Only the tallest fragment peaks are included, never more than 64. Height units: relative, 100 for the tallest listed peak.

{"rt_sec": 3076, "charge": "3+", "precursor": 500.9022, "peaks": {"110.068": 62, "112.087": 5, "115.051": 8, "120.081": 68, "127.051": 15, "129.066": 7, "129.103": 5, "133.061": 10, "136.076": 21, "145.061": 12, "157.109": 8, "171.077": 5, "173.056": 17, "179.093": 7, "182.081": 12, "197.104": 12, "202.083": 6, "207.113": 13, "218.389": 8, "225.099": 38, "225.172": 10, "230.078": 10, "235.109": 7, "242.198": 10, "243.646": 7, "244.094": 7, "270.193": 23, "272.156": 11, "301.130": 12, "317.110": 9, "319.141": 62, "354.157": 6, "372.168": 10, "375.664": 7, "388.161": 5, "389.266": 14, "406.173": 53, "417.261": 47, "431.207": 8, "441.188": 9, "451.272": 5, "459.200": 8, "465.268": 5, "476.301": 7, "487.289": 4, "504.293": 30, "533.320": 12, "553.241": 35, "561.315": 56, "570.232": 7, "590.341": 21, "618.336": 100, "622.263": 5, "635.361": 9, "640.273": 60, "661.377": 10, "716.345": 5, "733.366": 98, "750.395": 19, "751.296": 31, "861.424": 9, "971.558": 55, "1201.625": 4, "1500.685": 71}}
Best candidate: RIFSGGDQSFSHY, 99%
PTMs: none
Calculated mass: 1499.6793 Da
Error: +3.6 ppm
Matched intensity: 78%
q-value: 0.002
Protein: Probable E3 ubiquitin-protein ligase HERC4 (HERC4, Q5GLZ8)
Location: 366-378
Species: Homo sapiens
Measured neutral mass: 1499.685 Da
Annotation: immonium R-NH3 112.087, GG internal 115.051, immonium F 120.081, SG-H2O internal 127.051, immonium Y 136.076, SG internal 145.061, GD internal 173.056, y_1 182.081, SH-CO internal 197.104, SGG internal 202.083, FS-CO internal 207.113, SH internal 225.099, GGD internal 230.078, FS internal 235.109, a_2 242.198, b_4-H2O++ 243.646, DQ internal 244.094, b_2 270.193, b_5-H2O++ 272.156, y_2-H2O 301.130, SGGD internal 317.110, y_2 319.141, FSH-H2O internal 354.157, FSH internal 372.168, y_6-H2O++ 375.664, y_3-H2O 388.161, a_3 389.266, y_3 406.173, b_3 417.261, SFSH internal 459.200, a_4 476.301, b_4 504.293, a_5 533.320, y_4 553.241, b_5 561.315, a_6 590.341, b_6 618.336, y_5-H2O 622.263, y_5 640.273, b_7 733.366, b_8 861.424, prec 1500.685

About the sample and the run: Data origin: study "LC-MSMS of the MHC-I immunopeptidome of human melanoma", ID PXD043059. Material from Homo sapiens was analysed. Sample conditions: extract: MHC class I immunoprecipitated peptides. Measurement was carried out with no protease digestion. The instrument was orbitrap.